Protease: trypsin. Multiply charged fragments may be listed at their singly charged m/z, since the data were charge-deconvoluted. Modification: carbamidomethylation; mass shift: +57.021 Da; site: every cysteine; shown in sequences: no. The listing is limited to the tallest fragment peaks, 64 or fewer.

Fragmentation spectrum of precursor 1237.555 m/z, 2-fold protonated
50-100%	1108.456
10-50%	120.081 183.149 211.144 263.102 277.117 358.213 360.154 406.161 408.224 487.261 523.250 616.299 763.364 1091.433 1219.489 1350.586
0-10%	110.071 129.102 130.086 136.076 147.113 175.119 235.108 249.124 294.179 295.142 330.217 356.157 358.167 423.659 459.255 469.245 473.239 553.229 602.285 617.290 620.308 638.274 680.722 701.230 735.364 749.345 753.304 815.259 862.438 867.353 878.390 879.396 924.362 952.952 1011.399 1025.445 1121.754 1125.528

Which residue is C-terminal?
Lysine, K.

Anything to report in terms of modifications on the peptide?
No modifications to list.

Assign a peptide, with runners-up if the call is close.
DFPLFEEFVIEPSGNDDDNFK, almost certain, 99%

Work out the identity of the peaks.
147.113 = y1, 294.179 = y2, 408.224 = y3, 523.250 = y4, 638.274 = y5, 753.304 = y6, 867.353 = y7, 924.362 = y8, 1011.399 = y9, 1108.456 = y10, 1350.586 = y12, 263.102 = b2, 360.154 = b3, 473.239 = b4, 620.308 = b5, 749.345 = b6, 878.390 = b7, 1025.445 = b8, 129.102 = y1-H2O, 130.086 = y1-NH3, 1091.433 = y10-NH3, 1219.489 = y11-H2O, 235.108 = a2, 183.149 = internal PL-CO, 211.144 = internal PL, 249.124 = internal FE-CO, 277.117 = internal FE, 356.157 = internal PSGN, 358.213 = internal FPL, 406.161 = internal FEE, 553.229 = internal FEEF, 616.299 = internal PLFEE, 763.364 = internal PLFEEF, 120.081 = immonium F, 879.396 = b7 13C

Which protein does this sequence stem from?
Uncharacterized protein LOC118281272 isoform X11 (LOC118281272, A0A9R0EZA8, Spodoptera frugiperda), residues 1440 to 1460; number of other genes with the same peptide: 1.